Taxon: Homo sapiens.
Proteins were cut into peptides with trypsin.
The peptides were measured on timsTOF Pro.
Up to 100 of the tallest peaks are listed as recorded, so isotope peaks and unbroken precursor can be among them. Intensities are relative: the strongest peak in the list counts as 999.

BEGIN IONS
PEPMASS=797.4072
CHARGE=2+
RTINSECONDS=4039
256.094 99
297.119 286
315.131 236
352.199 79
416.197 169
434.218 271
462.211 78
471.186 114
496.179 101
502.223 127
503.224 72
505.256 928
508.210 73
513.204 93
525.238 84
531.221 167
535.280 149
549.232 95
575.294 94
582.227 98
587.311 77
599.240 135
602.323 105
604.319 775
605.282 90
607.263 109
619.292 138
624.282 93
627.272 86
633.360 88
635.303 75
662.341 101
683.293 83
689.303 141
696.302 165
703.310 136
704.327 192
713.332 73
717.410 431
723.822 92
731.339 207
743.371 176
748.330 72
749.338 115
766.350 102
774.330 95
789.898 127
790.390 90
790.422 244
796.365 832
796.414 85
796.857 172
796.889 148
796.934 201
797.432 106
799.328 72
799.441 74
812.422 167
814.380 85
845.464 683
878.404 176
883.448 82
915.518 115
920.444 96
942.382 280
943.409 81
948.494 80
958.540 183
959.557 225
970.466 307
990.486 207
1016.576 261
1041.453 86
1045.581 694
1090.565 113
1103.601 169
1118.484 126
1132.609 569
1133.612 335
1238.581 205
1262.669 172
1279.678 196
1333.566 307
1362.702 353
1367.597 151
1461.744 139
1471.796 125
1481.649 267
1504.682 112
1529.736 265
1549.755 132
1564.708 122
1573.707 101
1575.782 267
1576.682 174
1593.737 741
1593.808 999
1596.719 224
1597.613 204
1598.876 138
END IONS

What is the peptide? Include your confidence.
{"EGQFSSLQLVAMQR": "99%"}

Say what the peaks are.
- 297.119: b3-H2O
- 315.131: b3
- 434.218: y3
- 505.256: y4
- 531.221: b5-H2O
- 549.232: b5
- 604.319: y5
- 717.410: y6
- 731.339: b7-H2O
- 749.338: b7
- 845.464: y7
- 958.540: y8
- 990.486: b9
- 1045.581: y9
- 1132.609: y10
- 1133.612: y10 isotope
- 1262.669: y11-NH3
- 1279.678: y11
- 1593.808: parent